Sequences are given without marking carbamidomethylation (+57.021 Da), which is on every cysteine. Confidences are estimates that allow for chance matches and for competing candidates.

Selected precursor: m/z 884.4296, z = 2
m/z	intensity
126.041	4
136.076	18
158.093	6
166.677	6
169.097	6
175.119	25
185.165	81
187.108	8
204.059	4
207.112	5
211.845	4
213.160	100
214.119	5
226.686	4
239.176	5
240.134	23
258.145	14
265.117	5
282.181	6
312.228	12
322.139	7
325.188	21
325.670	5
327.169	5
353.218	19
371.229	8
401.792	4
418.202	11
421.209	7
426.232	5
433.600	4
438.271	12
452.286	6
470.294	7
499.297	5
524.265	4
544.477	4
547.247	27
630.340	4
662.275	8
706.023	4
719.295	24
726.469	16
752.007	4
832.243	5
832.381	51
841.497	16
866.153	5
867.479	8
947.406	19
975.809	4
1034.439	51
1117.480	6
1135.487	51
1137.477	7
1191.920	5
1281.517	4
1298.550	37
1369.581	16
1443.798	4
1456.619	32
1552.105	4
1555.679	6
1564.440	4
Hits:
1. VLVSAYTSDLGDENER: 0.99
Modified residues: none; Formula: C74H118N20O30; Cleavages seen: 13 of 15; Species: Homo sapiens
Peak annotations: 136.076 = Imm-Y | 158.093 = y1-NH3 | 169.097 = int. VS-H2O | 175.119 = y1 | 185.165 = a2 | 187.108 = int. VS | 213.160 = b2 | 240.134 = int. VSA-H2O | 258.145 = int. VSA | 265.117 = int. YT | 312.228 = b3 | 322.139 = int. SAY | 371.229 = int. LVSA | 418.202 = y3 | 421.209 = int. VSAY | 452.286 = b5-H2O | 470.294 = b5 | 547.247 = y4 | 662.275 = y5 | 719.295 = y6 | 832.381 = y7 | 947.406 = y8 | 1034.439 = y9 | 1117.480 = y10-H2O | 1135.487 = y10 | 1281.517 = y11-NH3 | 1298.550 = y11 | 1369.581 = y12 | 1456.619 = y13 | 1555.679 = y14

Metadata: Source organism: Homo sapiens. Conditions of this sample: clinical group: histologically normal; time: adult; material: kidney; extract: basic reversed-phase peptide fractionation; method: basic reversed-phase fractionation, LTQ Orbitrap Velos; fraction: 06. How were the ions fragmented? By HCD.